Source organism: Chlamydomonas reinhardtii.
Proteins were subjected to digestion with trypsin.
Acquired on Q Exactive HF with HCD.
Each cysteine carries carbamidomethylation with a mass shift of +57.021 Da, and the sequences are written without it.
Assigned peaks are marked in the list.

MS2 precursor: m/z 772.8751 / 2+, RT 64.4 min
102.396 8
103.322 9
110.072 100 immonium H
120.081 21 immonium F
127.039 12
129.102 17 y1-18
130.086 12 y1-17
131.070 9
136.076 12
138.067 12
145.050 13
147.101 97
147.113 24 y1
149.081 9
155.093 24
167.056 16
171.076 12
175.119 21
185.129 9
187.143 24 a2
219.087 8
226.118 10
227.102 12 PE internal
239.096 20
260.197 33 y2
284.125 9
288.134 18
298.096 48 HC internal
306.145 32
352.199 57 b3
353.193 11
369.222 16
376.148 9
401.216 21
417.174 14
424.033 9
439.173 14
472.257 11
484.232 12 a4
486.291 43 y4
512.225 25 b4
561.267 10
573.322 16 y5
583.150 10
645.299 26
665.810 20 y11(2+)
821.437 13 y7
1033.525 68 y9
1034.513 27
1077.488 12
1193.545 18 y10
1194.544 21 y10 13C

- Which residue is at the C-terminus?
  That is lysine (K).

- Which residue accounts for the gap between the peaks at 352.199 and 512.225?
  Between the peaks lies a gap of 160.026, matching cysteine (C) with carbamidomethylation, for which the residue mass is 160.031.

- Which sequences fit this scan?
  * TLHCPDTFSPELK (prob. 99%)